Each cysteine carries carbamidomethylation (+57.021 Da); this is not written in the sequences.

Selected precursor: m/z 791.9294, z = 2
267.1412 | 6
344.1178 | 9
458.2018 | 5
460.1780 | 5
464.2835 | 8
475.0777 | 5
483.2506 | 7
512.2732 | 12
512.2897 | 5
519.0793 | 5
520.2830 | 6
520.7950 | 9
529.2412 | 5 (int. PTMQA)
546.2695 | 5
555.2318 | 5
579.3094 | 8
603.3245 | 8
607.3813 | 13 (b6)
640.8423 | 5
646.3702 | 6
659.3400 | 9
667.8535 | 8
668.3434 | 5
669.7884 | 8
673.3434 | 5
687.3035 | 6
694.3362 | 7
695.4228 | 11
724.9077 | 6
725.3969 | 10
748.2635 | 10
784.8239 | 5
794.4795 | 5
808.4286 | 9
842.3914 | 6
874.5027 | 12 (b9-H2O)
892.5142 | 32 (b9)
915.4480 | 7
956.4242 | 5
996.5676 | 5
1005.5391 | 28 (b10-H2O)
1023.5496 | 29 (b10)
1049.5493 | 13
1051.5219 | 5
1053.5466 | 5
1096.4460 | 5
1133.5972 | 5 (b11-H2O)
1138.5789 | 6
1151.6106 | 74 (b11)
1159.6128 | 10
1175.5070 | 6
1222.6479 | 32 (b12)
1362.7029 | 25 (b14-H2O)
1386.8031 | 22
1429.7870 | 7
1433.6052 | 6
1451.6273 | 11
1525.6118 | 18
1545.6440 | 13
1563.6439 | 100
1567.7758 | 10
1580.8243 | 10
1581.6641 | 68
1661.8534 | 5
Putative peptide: VPLPSLSPTMQAGTIA
Est. probability: 0.85
Mods: none; Precursor error: +0.4 ppm; Intensity explained: 31%; Backbone bonds with an ion: 5 of 15; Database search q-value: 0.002; Protein: Dihydrolipoyllysine-residue acetyltransferase component of pyruvate dehydrogenase complex, mitochondrial (Dlat, Q8BMF4); Organism: Mus musculus; Cleavage: one end was not made by the enzyme

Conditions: The sample was prepared from Mus musculus. enzyme=trypsin. Which instrument? timsTOF Pro. The software merged each recognised isotope cluster into one peak at charge 1.